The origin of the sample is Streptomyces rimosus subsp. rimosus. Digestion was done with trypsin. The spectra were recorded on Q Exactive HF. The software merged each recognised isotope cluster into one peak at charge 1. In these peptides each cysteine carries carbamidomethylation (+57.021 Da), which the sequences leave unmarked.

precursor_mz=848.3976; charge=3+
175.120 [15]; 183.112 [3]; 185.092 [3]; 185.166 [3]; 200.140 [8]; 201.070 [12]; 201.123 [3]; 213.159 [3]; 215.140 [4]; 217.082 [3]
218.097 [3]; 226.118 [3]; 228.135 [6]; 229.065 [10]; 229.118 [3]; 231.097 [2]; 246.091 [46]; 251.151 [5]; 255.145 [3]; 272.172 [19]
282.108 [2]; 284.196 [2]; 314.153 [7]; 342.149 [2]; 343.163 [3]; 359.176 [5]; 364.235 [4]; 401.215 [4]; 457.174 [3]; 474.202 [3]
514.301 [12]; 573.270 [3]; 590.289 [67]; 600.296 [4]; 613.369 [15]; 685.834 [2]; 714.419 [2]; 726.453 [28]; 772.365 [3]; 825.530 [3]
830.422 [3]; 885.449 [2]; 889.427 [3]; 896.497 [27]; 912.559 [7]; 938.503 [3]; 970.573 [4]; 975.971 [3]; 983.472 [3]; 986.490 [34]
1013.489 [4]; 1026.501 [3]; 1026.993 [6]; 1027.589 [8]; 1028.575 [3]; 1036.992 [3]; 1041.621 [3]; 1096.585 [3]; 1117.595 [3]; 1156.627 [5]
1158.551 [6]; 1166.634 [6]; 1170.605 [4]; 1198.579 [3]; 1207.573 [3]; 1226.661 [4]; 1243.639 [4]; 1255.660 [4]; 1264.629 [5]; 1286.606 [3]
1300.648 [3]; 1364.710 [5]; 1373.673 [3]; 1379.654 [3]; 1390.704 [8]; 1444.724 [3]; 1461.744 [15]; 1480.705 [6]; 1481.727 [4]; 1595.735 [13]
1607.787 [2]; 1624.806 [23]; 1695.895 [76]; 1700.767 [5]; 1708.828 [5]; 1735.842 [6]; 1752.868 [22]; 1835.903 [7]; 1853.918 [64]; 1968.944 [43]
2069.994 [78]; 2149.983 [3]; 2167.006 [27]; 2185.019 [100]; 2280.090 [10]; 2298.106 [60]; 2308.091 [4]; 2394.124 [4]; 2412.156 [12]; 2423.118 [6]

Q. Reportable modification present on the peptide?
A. Modifications to report: none.

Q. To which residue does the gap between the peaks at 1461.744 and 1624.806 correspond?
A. Measured gap 163.062 versus residue mass 163.063: a match to tyrosine (Y).

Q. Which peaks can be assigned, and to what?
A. y1 +R = 175.120, y4 +HMF = 590.289, y8 = 986.490, y10 +TR = 1243.639, y11 +F = 1390.704, y12 +A = 1461.744, y13 +Y = 1624.806, y14 +Q = 1752.868, y15 +T = 1853.918, y16 +D = 1968.944, y17 +T = 2069.994, y18 +D = 2185.019, y19 +L = 2298.106, y20 +N = 2412.156, b2 +MN = 246.091, b3 +L = 359.176, b4 +D = 474.202, y11-17 = 1373.673, y12-17 = 1444.724, y13-17 = 1607.787, y14-17 = 1735.842, y15-18 = 1835.903, y16-18(2+) = 975.971, y17-18(2+) = 1026.501, y17-17(2+) = 1026.993, y18-18 = 2167.006, y19-18 = 2280.090, y20-18 = 2394.124, b2-17 = 229.065, b3-17 = 342.149, b4-17 = 457.174, a2 = 218.097, NL-28 internal = 200.140, LD-28 internal = 201.123, DT internal = 217.082, NL internal = 228.135, LD internal = 229.118, NLD internal = 343.163

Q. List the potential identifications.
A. MNLDTDTQYAFTRPIADHMFR [firm, 99%]

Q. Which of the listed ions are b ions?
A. b2, b3 and b4.